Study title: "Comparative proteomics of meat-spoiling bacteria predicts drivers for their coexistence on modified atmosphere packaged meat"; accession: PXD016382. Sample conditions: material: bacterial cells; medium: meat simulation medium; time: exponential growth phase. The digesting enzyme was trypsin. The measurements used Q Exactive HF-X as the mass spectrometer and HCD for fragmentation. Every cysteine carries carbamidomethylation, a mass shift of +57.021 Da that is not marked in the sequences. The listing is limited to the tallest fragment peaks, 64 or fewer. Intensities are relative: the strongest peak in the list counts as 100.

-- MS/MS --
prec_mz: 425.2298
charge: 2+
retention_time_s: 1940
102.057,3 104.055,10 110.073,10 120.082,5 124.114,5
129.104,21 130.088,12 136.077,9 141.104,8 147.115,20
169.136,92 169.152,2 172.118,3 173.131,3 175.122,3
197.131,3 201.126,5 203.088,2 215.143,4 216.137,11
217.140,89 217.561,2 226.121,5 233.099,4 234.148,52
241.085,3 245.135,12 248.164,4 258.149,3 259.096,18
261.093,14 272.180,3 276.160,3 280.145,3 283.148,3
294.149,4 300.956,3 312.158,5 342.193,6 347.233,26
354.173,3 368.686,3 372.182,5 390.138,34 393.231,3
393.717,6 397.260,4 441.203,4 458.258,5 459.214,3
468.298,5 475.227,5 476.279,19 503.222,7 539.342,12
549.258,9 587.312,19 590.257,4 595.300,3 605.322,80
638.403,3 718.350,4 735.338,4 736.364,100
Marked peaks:
147.115	y1 +K
234.148	y2 +S
347.233	y3 +I
476.279	y4 +E
605.322	y5 +E
736.364	y6 +M
368.686	y6^2
245.135	b2 +IM
503.222	b4 +EE
129.104	y1-H2O
130.088	y1-NH3
216.137	y2-H2O
587.312	y5-H2O
718.350	y6-H2O
217.140	a2
475.227	a4
173.131	internal IS-CO
201.126	internal IS
233.099	internal ME-CO
241.085	internal EE-H2O
259.096	internal EE
261.093	internal ME
354.173	internal EEI-H2O
372.182	internal EEI
390.138	internal MEE
459.214	internal EEIS
102.057	immonium E
104.055	immonium M
Possible identities:
1) IMEEISK | 99%
Molecular formula: C36H64N8O13S
Backbone bonds with an ion: 6 of 6
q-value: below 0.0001
Order not fixed by the main ion series: none